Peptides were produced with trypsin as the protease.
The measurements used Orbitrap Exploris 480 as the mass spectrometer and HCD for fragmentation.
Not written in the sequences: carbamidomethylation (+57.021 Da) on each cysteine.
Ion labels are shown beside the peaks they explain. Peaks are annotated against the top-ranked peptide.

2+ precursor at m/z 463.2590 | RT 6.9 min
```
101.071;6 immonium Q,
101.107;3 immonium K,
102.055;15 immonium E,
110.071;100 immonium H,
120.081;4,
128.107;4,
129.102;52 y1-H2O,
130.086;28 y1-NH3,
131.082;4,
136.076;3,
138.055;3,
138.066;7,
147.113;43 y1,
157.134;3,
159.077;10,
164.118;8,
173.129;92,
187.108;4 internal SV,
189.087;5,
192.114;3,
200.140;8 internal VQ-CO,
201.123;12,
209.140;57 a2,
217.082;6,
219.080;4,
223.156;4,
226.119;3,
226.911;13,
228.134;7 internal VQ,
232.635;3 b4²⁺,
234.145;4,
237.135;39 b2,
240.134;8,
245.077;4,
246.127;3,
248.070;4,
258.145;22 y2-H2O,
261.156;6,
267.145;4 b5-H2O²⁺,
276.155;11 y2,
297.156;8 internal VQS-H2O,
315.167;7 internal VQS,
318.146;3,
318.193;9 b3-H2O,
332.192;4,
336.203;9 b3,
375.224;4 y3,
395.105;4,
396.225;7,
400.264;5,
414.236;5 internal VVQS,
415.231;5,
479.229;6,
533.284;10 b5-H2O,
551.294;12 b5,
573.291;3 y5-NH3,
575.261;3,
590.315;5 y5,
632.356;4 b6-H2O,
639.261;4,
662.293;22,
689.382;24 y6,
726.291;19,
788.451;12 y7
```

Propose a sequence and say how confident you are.
HVVQSVEK
ID confidence: confident, 99%
Could also be: none